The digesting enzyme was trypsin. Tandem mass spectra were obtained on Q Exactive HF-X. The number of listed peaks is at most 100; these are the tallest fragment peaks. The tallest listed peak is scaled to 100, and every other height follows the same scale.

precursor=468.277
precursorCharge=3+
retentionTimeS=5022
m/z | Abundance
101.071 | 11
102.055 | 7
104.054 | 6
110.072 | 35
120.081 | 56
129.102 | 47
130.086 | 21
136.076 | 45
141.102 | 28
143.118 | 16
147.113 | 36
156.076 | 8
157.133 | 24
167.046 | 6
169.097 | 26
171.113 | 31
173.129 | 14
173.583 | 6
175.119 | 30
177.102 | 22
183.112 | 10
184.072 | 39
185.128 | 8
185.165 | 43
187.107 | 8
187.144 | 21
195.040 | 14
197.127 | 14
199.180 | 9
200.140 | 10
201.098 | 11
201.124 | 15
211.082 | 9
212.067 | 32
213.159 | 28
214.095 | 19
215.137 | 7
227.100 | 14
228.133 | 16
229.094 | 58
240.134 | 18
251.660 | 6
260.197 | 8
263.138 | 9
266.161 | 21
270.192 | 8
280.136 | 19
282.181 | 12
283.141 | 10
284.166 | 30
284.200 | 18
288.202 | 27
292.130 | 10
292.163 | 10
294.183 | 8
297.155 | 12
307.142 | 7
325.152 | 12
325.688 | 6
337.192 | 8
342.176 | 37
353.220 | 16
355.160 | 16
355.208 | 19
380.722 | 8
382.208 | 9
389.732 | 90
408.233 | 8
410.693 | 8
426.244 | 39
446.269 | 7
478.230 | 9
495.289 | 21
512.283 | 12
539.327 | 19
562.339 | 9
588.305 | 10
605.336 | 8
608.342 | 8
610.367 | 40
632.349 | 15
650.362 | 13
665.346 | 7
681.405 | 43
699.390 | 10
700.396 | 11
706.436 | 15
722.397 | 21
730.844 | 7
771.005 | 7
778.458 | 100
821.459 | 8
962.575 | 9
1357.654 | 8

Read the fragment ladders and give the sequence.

Precursor (3+) at m/z 468.277: neutral mass 1401.809 Da.

y ladder, read from the C-terminal end, beginning with water plus a proton (19.018):
y1 147.113: +128.095 = K
y3 355.208: +208.095 = a gap, perhaps A + H
y4 426.244: +71.036 = A
y5 539.327: +113.083 = L/I
y6 610.367: +71.040 = A
y7 681.405: +71.038 = A
y8 778.458: +97.053 = P
y10 962.575: +184.117 = a gap, perhaps A + L/I
Remainder from the last y ion to MH+: 440.24 = a gap, left open

b series, reading in from the N-terminus, initial value a proton (1.007):
b2 229.094: +228.087 = a gap, perhaps M + P, or N + N
b3 342.176: +113.082 = L/I
b5 512.283: +170.107 = a gap, perhaps A + V, or G + L/I

b 342.176 plus y 962.575 differs from the neutral mass plus two protons by 99.07 = V
b 512.283 plus y 962.575 differs from the neutral mass plus two protons by 71.03 = A
b 512.283 plus y 778.458 differs from the neutral mass plus two protons by 113.08 = L/I

Partial sequence: <gap 228.087>LVALPAALA<gap 208.095>K. L stands for leucine or isoleucine, which have the same mass.

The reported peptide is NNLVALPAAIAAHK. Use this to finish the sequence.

The gap of 228.087 is NN, calculated 228.086.
The gap of 208.095 is AH, calculated 208.096.
Peptide mass: 1401.809 Da (calculated).

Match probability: 99%
Labelled peaks:
mz,ion
147.113,y1
355.208,y3
426.244,y4
539.327,y5
610.367,y6
681.405,y7
778.458,y8
389.732,y8++
446.269,y9++
962.575,y10
229.094,b2
342.176,b3
512.283,b5
129.102,y1-H2O
130.086,y1-NH3
266.161,y2-H2O
408.233,y4-H2O
211.082,b2-H2O
212.067,b2-NH3
325.152,b3-NH3
608.342,b6-NH3
201.098,a2
240.134,int. PAA
282.181,int. ALP
353.220,int. ALPA
495.289,int. PAAIAA
110.072,immonium H